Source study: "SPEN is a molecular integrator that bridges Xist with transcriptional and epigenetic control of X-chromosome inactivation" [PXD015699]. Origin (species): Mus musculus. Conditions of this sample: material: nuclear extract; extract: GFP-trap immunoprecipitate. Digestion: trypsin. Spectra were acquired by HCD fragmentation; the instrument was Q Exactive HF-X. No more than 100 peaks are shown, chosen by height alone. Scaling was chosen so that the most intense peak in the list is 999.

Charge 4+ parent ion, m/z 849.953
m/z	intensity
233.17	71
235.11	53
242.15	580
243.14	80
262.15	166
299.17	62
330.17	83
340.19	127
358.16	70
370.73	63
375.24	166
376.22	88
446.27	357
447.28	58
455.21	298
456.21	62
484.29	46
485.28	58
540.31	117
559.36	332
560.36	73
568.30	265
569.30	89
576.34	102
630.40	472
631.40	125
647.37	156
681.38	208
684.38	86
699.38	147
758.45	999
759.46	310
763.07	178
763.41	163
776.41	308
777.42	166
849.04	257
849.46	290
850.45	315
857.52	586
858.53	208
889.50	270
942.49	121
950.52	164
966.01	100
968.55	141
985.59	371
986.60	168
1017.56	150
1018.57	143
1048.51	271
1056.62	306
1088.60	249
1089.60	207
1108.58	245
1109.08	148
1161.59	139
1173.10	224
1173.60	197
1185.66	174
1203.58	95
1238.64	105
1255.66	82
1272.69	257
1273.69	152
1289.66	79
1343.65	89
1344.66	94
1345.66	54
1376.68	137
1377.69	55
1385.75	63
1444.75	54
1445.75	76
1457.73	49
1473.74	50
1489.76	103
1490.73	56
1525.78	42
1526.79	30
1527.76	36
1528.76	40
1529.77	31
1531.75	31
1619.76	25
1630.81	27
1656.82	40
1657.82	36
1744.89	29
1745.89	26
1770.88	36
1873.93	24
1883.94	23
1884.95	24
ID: IQPLEDIISTVWKENMNLSEAQVQALALSR, probability 99%
Intensity explained: 55%; Neutral mass: 3395.783 Da; Order not fixed by the main ion series: I1-Q2, P3-T10, V11-E14, N15-L18, S29-R30
Assigned peaks: b2 = 242.15 | internal-LE = 243.14 | y2 = 262.15 | internal-AQV = 299.17 | internal-LSE = 330.17 | internal-PLE = 340.19 | internal-LED = 358.16 | y7-H2O²⁺ = 370.73 | y3 = 375.24 | y4 = 446.27 | y4 iso1 = 447.28 | internal-PLED = 455.21 | internal-PLED iso1 = 456.21 | y9-H2O²⁺ = 484.29 | y5 = 559.36 | y5 iso1 = 560.36 | internal-PLEDI = 568.30 | internal-PLEDI iso1 = 569.30 | y6 = 630.40 | y6 iso1 = 631.40 | internal-PLEDII = 681.38 | y13-H2O²⁺ = 684.38 | y7 = 758.45 | y7 iso1 = 759.46 | y20³⁺ = 763.07 | y20³⁺ iso1 = 763.41 | y8 = 857.52 | y8 iso1 = 858.53 | y9-NH3 = 968.55 | y9 = 985.59 | y9 iso1 = 986.60 | y10 = 1056.62 | y11 = 1185.66 | y12-NH3 = 1255.66 | y12 = 1272.69 | y16 = 1744.89 | y16 iso1 = 1745.89